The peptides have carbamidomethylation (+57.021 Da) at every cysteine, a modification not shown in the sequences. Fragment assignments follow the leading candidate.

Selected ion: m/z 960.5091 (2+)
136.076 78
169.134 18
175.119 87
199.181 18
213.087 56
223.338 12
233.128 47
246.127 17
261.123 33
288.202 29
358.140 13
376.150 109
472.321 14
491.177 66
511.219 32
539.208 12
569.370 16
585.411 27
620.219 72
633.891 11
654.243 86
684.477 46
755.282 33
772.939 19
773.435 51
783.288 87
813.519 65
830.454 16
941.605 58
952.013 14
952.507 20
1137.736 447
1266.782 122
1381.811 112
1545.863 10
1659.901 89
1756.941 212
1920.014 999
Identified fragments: y1 +R (175.119); y2 +I (288.202); y4 +AI (472.321); y5 +I (585.411); y6 +V (684.477); y7 +E (813.519); y8 +K (941.605); y10 +PV (1137.736); y10^2 (569.370); y11 +E (1266.782); y11^2 (633.891); y12 +D (1381.811); y13^2 +Y (772.939); y14 +D (1659.901); y14^2 (830.454); y15 +P (1756.941); b2 +YP (261.123); b3 +D (376.150); b4 +Y (539.208); b5 +D (654.243); b6 +E (783.288); b3-H2O (358.140); a2 (233.128); a4 (511.219); p-NH3^2 (952.013); p (1920.014); int(PD) (213.087); int(PDYD) (491.177); int(PDYDE) (620.219); Imm-Y (136.076); p-NH3^2 M+1 (952.507)
Rank 1: YPDYDEPVKEVIAIIR
Match confidence: 99%
Modifications: none
Backbone bonds with an ion: 13 of 15
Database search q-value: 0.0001
Protein: Uncharacterized protein (NVIE_028930, A0A060HKX4)
Position in protein: 94-109
Observed mass: 1919.004 Da
Stretches of unproven order: P7-V8, A13-I14

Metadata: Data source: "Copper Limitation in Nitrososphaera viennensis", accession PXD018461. The sample material stems from Nitrososphaera viennensis EN76. The sample: strain: EN76; material: cells; treatment: copper limitation (TETA chelator); time: 13 days; extract: TRIzol protein extract. Digestion was done with trypsin. Spectra from Q Exactive Plus. Multiply charged fragments may be listed at their singly charged m/z, since the data were charge-deconvoluted.